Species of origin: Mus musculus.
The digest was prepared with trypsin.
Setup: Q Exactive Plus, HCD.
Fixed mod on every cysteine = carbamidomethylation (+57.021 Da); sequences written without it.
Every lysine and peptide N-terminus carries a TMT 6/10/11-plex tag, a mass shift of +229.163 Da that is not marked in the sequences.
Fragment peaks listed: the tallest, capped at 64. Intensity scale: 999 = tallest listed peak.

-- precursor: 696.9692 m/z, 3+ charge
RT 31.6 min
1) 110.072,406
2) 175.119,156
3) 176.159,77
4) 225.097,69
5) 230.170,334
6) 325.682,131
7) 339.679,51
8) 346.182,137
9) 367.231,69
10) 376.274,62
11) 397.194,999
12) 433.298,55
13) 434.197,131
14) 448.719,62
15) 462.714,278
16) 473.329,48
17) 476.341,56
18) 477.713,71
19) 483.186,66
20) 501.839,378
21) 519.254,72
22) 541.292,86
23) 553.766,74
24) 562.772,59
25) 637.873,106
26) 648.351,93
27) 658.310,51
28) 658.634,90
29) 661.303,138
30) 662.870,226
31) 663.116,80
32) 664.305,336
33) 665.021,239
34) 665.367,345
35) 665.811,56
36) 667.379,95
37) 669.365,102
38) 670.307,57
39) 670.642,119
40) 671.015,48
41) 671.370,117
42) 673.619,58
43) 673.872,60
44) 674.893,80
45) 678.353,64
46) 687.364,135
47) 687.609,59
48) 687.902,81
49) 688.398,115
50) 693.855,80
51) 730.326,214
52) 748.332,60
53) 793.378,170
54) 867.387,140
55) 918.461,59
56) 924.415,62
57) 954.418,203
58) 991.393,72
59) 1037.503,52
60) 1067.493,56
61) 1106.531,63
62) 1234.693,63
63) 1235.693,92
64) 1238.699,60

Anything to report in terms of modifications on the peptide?
Yes; phosphorylation on S10.

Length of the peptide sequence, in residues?
15 residues.

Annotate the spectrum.
110.072 H immonium, 175.119 y1, 225.097 int SH, 230.170 tag ion, 339.679 b4²⁺, 346.182 y3, 367.231 b1, 397.194 b5²⁺, 434.197 y7-H3PO4²⁺, 462.714 b6²⁺, 477.713 y8-H3PO4²⁺, 483.186 y7²⁺, 519.254 b7²⁺, 541.292 b3, 553.766 b8-H2O²⁺, 562.772 b8²⁺, 661.303 y5, 664.305 p-H3PO4³⁺, 665.811 b10-H3PO4²⁺, 678.353 b4, 730.326 y6-H3PO4, 793.378 b5, 867.387 y7-H3PO4, 924.415 b6, 954.418 y8-H3PO4, 1037.503 b7, 1067.493 y9-H3PO4, 1106.531 b8-H2O

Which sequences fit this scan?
{"HSSHDMLSHS(ph)WEGNR": "99%"}

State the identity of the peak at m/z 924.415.
The signal at m/z 924.415 is annotated b6: the first 6 residues (HSSHDM), charge 1+.

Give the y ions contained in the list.
y1, y3, y5 and y7.